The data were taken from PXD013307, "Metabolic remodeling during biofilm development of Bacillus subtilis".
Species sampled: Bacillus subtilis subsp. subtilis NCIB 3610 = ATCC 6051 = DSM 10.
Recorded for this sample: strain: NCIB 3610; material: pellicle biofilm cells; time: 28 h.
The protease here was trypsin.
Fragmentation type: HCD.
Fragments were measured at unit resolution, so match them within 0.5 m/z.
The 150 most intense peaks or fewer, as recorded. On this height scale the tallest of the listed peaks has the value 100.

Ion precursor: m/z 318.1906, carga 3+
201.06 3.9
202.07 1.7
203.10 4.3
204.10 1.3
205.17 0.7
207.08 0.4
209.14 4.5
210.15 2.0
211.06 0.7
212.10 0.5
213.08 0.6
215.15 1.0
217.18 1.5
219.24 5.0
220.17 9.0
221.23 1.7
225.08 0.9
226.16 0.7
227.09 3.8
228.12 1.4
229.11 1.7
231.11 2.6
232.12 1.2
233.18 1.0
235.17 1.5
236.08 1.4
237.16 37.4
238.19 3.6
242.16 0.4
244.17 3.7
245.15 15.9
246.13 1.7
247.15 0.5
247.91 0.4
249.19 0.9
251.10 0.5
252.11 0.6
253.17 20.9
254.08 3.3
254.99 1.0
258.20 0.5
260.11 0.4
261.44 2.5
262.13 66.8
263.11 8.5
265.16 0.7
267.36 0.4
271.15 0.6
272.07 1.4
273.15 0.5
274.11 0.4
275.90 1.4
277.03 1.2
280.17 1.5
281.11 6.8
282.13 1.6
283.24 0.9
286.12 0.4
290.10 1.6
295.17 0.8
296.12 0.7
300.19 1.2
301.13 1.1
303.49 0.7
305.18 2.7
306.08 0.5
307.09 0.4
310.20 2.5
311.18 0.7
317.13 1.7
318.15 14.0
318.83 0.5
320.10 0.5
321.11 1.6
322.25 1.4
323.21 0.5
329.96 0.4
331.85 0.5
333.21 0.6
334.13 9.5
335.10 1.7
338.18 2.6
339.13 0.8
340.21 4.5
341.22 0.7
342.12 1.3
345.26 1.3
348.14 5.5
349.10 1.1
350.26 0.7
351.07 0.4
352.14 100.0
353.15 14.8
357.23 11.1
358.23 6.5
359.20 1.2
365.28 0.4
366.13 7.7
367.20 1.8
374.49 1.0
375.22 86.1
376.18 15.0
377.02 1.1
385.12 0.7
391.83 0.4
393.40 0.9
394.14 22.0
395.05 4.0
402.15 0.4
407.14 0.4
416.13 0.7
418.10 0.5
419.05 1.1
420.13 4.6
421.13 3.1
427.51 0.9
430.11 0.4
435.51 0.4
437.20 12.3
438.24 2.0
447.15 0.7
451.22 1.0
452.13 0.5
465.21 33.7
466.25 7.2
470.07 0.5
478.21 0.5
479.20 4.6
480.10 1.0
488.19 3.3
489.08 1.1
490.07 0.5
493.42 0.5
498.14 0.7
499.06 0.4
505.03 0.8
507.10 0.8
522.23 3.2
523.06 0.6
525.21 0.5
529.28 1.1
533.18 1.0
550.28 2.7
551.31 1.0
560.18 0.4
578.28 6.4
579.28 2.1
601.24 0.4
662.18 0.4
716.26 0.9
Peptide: VHDLLLSR
Chance of being right: 99%
Mods: none | Calculated monoisotopic mass: 951.5502 Da | Precursor mass error: -0.2 ppm | Protein: Uncharacterized protein YaaN (yaaN, P37535) | Order not shown by the fragments: V1-H2, S7-R8
Labelled peaks:
mz,ion
262.13,y2
375.22,y3
237.16,b2
352.14,b3
465.21,b4
578.28,b5
244.17,y2-H2O
357.23,y3-H2O
334.13,b3-H2O
209.14,a2
245.15,y2-NH3 or y4++
353.15,b3 isotope
376.18,y3 isotope
466.25,b4 isotope
579.28,b5 isotope